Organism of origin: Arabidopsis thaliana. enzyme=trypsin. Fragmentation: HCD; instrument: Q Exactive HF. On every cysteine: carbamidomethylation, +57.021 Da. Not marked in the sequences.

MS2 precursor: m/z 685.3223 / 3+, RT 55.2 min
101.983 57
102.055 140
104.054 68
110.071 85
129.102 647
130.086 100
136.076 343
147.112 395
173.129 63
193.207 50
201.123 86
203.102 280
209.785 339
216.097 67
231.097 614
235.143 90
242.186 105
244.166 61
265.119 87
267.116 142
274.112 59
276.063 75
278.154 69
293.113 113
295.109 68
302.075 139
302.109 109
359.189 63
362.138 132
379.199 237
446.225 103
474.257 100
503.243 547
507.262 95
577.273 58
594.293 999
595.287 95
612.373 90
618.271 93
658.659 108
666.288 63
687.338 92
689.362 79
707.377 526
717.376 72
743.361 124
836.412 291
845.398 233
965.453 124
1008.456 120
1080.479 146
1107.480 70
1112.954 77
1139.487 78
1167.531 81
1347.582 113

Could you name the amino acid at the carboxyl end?
Lysine, symbol K.

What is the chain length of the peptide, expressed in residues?
It contains 17 residues.

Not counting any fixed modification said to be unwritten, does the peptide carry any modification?
Nope.

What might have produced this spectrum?
LKELQDCSDEEISQTMK 0.90

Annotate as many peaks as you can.
102.055 is imm(E), 104.054 is imm(M), 129.102 is y1-H2O, 130.086 is y1-NH3, 147.112 is y1, 242.186 is b2, 278.154 is y2, 379.199 is y3, 507.262 is y4, 577.273 is y5-NH3, 594.293 is y5, 612.373 is b5, 689.362 is y6-H2O, 707.377 is y6, 836.412 is y7, 965.453 is y8, 1080.479 is y9, 1167.531 is y10, 1347.582 is b11

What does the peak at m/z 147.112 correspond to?
m/z 147.112 is y1: the last residue (K), charge 1+.

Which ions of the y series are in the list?
y1, y2, y3, y4, y5, y6, y7, y8, y9 and y10.

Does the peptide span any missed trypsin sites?
1 (after K2).